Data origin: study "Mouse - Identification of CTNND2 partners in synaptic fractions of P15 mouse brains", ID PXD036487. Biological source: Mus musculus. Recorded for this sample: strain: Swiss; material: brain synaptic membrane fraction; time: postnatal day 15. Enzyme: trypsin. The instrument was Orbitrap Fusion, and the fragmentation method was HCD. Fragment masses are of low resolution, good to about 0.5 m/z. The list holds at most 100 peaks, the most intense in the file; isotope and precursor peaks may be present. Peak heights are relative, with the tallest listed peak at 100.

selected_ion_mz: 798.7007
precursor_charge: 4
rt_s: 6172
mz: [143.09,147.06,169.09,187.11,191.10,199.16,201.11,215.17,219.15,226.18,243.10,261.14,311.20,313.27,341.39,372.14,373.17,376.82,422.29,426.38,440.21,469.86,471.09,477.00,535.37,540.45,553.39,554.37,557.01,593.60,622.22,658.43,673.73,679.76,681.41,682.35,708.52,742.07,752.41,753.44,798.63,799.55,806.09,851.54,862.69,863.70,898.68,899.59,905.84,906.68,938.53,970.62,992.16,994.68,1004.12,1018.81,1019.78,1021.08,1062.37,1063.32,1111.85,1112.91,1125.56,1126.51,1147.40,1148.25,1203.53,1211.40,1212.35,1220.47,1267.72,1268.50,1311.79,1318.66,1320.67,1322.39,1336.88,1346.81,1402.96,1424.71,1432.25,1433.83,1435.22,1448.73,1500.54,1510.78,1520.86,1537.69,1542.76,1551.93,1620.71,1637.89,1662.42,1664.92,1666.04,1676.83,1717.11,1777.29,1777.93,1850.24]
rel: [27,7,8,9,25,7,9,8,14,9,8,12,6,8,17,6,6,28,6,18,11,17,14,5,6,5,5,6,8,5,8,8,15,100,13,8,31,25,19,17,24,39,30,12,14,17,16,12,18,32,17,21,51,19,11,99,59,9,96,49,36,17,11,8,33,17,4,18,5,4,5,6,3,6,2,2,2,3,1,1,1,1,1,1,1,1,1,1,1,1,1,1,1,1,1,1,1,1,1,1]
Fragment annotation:
679.76,y(18)+++
1018.81,y(18)++
1062.37,y(19)++
992.16,y(28)+++
1111.85,y(20)++
1147.40,y(21)++
708.52,y(19)+++
806.09,y(14)++
742.07,y(13)++
191.10,a(2)+
905.84,y(16)++
1211.40,y(22)++
219.15,b(2)+
862.69,y(15)++
1125.56,b(22)++
187.11,y(3)++
201.11,b(2)-H2O+
243.10,y(2)-NH3+
658.43,b(7)+
147.06,y(1)+
535.37,b(11)++
1318.66,y(24)++
1267.72,y(23)++
Leading candidate: SMPAGLTLQAVSPQSLQGRTPEELTLLLIK [99%]
PTMs: none | Chemical formula: C141H243N37O44S | Monoisotopic mass: 3190.7635 Da | Mass error: +3.2 ppm | Explained intensity: 47% | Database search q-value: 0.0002 | Protein: Pleckstrin homology domain containing, family A member 5 (Plekha5, E9Q6H8) | Precursor neutral mass: 3190.774 Da | Residues the ladder does not order: S1-M2, P3-L6, P13-Q14, G18-E22, E23-L27